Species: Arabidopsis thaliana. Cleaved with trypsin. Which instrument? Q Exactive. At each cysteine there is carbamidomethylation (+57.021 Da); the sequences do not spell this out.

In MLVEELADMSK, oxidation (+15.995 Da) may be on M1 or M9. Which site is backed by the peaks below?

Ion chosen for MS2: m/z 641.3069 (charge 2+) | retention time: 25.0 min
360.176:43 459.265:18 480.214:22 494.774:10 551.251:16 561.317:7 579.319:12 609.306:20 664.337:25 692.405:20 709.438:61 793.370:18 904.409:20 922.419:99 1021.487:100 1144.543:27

A fit to y(6) at 664.337, y(8) at 922.419 and y(9) at 1021.487 is obtained with M1 and not with M9. The location is M1: M[+15.9949]LVEELADMSK.

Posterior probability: 0.99
Peak identities: 1021.487 y(9), 922.419 y(8), 664.337 y(6), 480.214 y(4), 904.409 y(8)-H2O, 609.306 precursor-CH4SO^2, 793.370 y(7), 551.251 y(5)